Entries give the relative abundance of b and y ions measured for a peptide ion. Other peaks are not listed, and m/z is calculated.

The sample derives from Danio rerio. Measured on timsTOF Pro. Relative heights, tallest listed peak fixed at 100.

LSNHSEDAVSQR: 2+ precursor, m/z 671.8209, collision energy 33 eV
- 390.210 | 52 = y(3)+
- 452.225 | 16 = b(4)+
- 539.257 | 100 = b(5)+
- 560.315 | 51 = y(5)+
- 675.342 | 85 = y(6)+
- 783.327 | 37 = b(7)+
- 804.385 | 31 = y(7)+
- 891.417 | 46 = y(8)+
- 953.432 | 58 = b(9)+
- 1028.476 | 43 = y(9)+

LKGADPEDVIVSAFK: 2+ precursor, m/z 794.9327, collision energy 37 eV
- 242.186 | 100 = b(2)+
- 294.181 | 35 = y(2)+
- 299.208 | 37 = b(3)+
- 365.218 | 38 = y(3)+
- 370.245 | 60 = b(4)+
- 452.250 | 18 = y(4)+
- 485.272 | 15 = b(5)+
- 551.319 | 19 = y(5)+
- 664.403 | 26 = y(6)+
- 711.367 | 20 = b(7)+
- 763.471 | 31 = y(7)+
- 826.394 | 10 = b(8)+
- 878.498 | 23 = y(8)+
- 925.463 | 8 = b(9)+
- 1007.541 | 7 = y(9)+
- 1038.547 | 10 = b(10)+
- 1104.594 | 44 = y(10)+
- 1137.615 | 15 = b(11)+
- 1219.620 | 15 = y(11)+
- 1224.647 | 19 = b(12)+
- 1295.684 | 17 = b(13)+
- 1347.679 | 29 = y(13)+

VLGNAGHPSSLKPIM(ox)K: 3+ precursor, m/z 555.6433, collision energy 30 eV
- 213.160 | 13 = b(2)+
- 270.181 | 12 = b(3)+
- 294.148 | 13 = y(2)+
- 384.224 | 11 = b(4)+
- 407.232 | 8 = y(3)+
- 455.261 | 17 = b(5)+
- 460.268 | 11 = y(8)++
- 504.285 | 50 = y(4)+
- 508.794 | 29 = y(9)++
- 512.283 | 19 = b(6)+
- 517.275 | 5 = b(11)++
- 577.324 | 29 = y(10)++
- 581.322 | 17 = b(12)++
- 605.834 | 11 = y(11)++
- 632.380 | 12 = y(5)+
- 641.353 | 12 = y(12)++
- 649.342 | 11 = b(7)+
- 686.391 | 8 = b(14)++
- 698.374 | 16 = y(13)++
- 726.885 | 100 = y(14)++
- 745.464 | 2 = y(6)+
- 783.427 | 47 = y(15)++
- 832.496 | 3 = y(7)+
- 833.426 | 5 = b(9)+
- 919.528 | 10 = y(8)+
- 1016.581 | 32 = y(9)+
- 1153.640 | 10 = y(10)+
- 1161.637 | 9 = b(12)+

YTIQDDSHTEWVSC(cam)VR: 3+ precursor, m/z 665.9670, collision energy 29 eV
- 265.118 | 14 = b(2)+
- 274.187 | 19 = y(2)+
- 378.202 | 6 = b(3)+
- 403.703 | 15 = y(6)++
- 434.218 | 11 = y(3)+
- 506.261 | 26 = b(4)+
- 521.250 | 41 = y(4)+
- 587.277 | 26 = y(9)++
- 595.752 | 22 = b(10)++
- 620.318 | 39 = y(5)+
- 630.793 | 16 = y(10)++
- 688.307 | 29 = y(11)++
- 688.791 | 23 = b(11)++
- 736.315 | 30 = b(6)+
- 745.820 | 27 = y(12)++
- 806.398 | 31 = y(6)+
- 809.849 | 83 = y(13)++
- 866.391 | 100 = y(14)++
- 916.915 | 25 = y(15)++
- 935.440 | 39 = y(7)+
- 960.406 | 6 = b(8)+
- 1036.488 | 21 = y(8)+
- 1173.547 | 11 = y(9)+

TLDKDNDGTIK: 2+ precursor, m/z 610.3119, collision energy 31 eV
- 330.166 | 56 = b(3)+
- 361.245 | 33 = y(3)+
- 418.266 | 14 = y(4)+
- 458.261 | 36 = b(4)+
- 533.293 | 30 = y(5)+
- 573.288 | 14 = b(5)+
- 647.336 | 39 = y(6)+
- 762.363 | 64 = y(7)+
- 802.358 | 82 = b(7)+
- 859.379 | 100 = b(8)+
- 890.458 | 15 = y(8)+
- 960.427 | 59 = b(9)+
- 1005.485 | 94 = y(9)+
- 1073.511 | 55 = b(10)+

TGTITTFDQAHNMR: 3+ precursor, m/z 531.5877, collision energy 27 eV
- 260.124 | 16 = b(3)+
- 306.159 | 39 = y(2)+
- 373.208 | 34 = b(4)+
- 420.202 | 36 = y(3)+
- 436.196 | 100 = y(7)++
- 474.256 | 13 = b(5)+
- 509.730 | 51 = y(8)++
- 557.261 | 51 = y(4)+
- 560.254 | 76 = y(9)++
- 610.777 | 62 = y(10)++
- 628.298 | 55 = y(5)+
- 644.302 | 22 = b(12)++
- 667.320 | 30 = y(11)++
- 746.354 | 25 = y(13)++
- 756.357 | 36 = y(6)+
- 837.399 | 6 = b(8)+
- 871.384 | 55 = y(7)+
- 1018.452 | 25 = y(8)+
- 1119.500 | 8 = y(9)+

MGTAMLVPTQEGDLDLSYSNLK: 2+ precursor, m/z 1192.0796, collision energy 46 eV
- 260.197 | 17 = y(2)+
- 290.117 | 11 = b(3)+
- 361.154 | 19 = b(4)+
- 374.240 | 18 = y(3)+
- 461.272 | 16 = y(4)+
- 492.194 | 35 = b(5)+
- 605.279 | 35 = b(6)+
- 624.335 | 10 = y(5)+
- 704.347 | 100 = b(7)+
- 711.367 | 10 = y(6)+
- 801.400 | 20 = b(8)+
- 824.451 | 4 = y(7)+
- 902.447 | 16 = b(9)+
- 939.478 | 9 = y(8)+
- 1030.506 | 9 = b(10)+
- 1052.562 | 9 = y(9)+
- 1216.570 | 4 = b(12)+
- 1224.611 | 7 = y(11)+
- 1679.812 | 5 = y(15)+

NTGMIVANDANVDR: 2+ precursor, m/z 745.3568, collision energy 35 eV
- 273.119 | 100 = b(3)+
- 290.146 | 74 = y(2)+
- 404.160 | 97 = b(4)+
- 503.257 | 33 = y(4)+
- 517.244 | 31 = b(5)+
- 616.312 | 56 = b(6)+
- 687.349 | 80 = b(7)+
- 689.321 | 71 = y(6)+
- 803.364 | 39 = y(7)+
- 874.401 | 100 = y(8)+
- 973.470 | 52 = y(9)+
- 1086.554 | 41 = y(10)+
- 1274.616 | 15 = y(12)+

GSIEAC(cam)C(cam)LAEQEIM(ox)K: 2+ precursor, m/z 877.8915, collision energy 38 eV
- 294.148 | 56 = y(2)+
- 387.187 | 39 = b(4)+
- 407.232 | 90 = y(3)+
- 458.225 | 39 = b(5)+
- 536.275 | 100 = y(4)+
- 618.255 | 87 = b(6)+
- 664.333 | 44 = y(5)+
- 778.286 | 16 = b(7)+
- 793.376 | 66 = y(6)+
- 864.413 | 87 = y(7)+
- 891.370 | 81 = b(8)+
- 962.407 | 32 = b(9)+
- 977.497 | 15 = y(8)+
- 1091.450 | 37 = b(10)+
- 1137.528 | 44 = y(9)+
- 1297.558 | 56 = y(10)+

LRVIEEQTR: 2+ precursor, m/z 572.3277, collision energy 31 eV
- 270.192 | 24 = b(2)+
- 369.261 | 8 = b(3)+
- 404.225 | 64 = y(3)+
- 482.345 | 33 = b(4)+
- 533.268 | 48 = y(4)+
- 611.388 | 34 = b(5)+
- 662.310 | 41 = y(5)+
- 740.430 | 83 = b(6)+
- 775.394 | 100 = y(6)+
- 868.489 | 22 = b(7)+
- 874.463 | 53 = y(7)+
- 969.536 | 22 = b(8)+
- 1030.564 | 6 = y(8)+

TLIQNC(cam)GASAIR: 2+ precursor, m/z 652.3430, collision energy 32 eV
- 215.139 | 24 = b(2)+
- 288.203 | 40 = y(2)+
- 328.223 | 49 = b(3)+
- 359.240 | 47 = y(3)+
- 446.272 | 58 = y(4)+
- 456.282 | 33 = b(4)+
- 517.309 | 29 = y(5)+
- 570.325 | 21 = b(5)+
- 574.331 | 100 = y(6)+
- 730.355 | 7 = b(6)+
- 734.361 | 41 = y(7)+
- 848.404 | 56 = y(8)+
- 976.463 | 94 = y(9)+
- 1089.547 | 56 = y(10)+
- 1129.567 | 27 = b(11)+

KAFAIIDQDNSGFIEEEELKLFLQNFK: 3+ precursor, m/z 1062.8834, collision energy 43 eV
- 294.181 | 12 = y(2)+
- 347.208 | 28 = b(3)+
- 408.224 | 27 = y(3)+
- 418.245 | 38 = b(4)+
- 519.311 | 17 = y(8)++
- 531.329 | 100 = b(5)+
- 536.283 | 32 = y(4)+
- 575.853 | 19 = y(9)++
- 640.374 | 8 = y(10)++
- 644.413 | 26 = b(6)+
- 649.367 | 28 = y(5)+
- 704.349 | 20 = b(13)++
- 704.895 | 20 = y(11)++
- 759.440 | 23 = b(7)+
- 760.891 | 17 = b(14)++
- 769.417 | 21 = y(12)++
- 796.435 | 33 = y(6)+
- 825.412 | 15 = b(15)++
- 833.938 | 14 = y(13)++
- 887.499 | 27 = b(8)+
- 889.933 | 32 = b(16)++
- 890.480 | 27 = y(14)++
- 909.519 | 5 = y(7)+
- 954.455 | 19 = b(17)++
- 964.014 | 38 = y(15)++
- 1002.525 | 16 = b(9)+
- 1018.976 | 12 = b(18)++
- 1036.041 | 28 = y(17)++
- 1037.614 | 23 = y(8)+
- 1075.518 | 29 = b(19)++
- 1093.062 | 8 = y(18)++
- 1150.576 | 18 = y(19)++
- 1196.108 | 5 = b(21)++
- 1214.605 | 7 = y(20)++
- 1269.642 | 23 = b(22)++
- 1272.119 | 35 = y(21)++
- 1279.741 | 5 = y(10)+
- 1326.184 | 23 = b(23)++
- 1328.661 | 30 = y(22)++
- 1385.203 | 17 = y(23)++
- 1420.721 | 11 = y(24)++